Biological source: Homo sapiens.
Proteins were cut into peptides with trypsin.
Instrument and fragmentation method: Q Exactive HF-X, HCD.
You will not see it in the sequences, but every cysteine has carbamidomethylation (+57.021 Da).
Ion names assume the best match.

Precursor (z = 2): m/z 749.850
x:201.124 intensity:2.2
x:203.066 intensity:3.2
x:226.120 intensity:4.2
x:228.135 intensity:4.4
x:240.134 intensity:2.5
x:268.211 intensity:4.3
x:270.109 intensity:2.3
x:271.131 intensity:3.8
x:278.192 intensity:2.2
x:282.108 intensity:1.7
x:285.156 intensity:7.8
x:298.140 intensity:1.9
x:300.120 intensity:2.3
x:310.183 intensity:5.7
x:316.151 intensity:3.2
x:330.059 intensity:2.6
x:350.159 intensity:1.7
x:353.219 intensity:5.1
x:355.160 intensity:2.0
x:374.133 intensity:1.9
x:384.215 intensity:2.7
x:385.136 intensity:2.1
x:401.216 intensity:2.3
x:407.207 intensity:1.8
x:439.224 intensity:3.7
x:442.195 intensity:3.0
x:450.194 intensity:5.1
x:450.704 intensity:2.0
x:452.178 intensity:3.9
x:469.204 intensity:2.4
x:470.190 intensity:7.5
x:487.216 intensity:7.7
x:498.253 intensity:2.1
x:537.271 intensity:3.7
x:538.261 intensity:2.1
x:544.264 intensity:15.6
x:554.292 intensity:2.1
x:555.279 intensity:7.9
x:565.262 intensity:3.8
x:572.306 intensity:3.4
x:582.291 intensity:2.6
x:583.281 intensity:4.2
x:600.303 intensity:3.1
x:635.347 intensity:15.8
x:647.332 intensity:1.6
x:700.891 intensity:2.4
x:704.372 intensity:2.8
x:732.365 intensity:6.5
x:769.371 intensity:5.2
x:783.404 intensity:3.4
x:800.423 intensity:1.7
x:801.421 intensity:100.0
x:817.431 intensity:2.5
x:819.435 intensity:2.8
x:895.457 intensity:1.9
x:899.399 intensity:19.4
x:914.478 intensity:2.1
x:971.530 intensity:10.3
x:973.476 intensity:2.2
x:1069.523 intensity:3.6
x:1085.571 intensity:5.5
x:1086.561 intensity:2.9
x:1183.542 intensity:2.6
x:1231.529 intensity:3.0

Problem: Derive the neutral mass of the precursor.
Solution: The value is 1497.685 Da, the product of (m/z − 1.00728) and 2.

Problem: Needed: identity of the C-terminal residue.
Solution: Arginine [R].

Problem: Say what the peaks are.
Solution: 203.066 -> b_2 | 228.135 -> internal LN | 285.156 -> internal LNG | 298.140 -> b_3-H2O | 310.183 -> y_2 | 316.151 -> b_3 | 401.216 -> y_7-H3PO4^2+ | 439.224 -> y_3 | 469.204 -> b_5-H2O | 470.190 -> b_5-NH3 | 487.216 -> b_5 | 572.306 -> a_6 | 582.291 -> b_6-H2O | 583.281 -> b_6-NH3 | 600.303 -> b_6 | 635.347 -> y_5 | 704.372 -> y_6-H3PO4 | 801.421 -> y_7-H3PO4 | 899.399 -> y_7 | 971.530 -> y_9-H3PO4 | 1085.571 -> y_10-H3PO4 | 1183.542 -> y_10

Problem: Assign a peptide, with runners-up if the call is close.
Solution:
1. SDLNGLPS[Phospho]PVEER[Label:13C(6)] (firm)

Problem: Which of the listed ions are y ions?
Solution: y2, y3, y5, y7 and y10.

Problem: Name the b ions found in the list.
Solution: b2, b3, b5 and b6.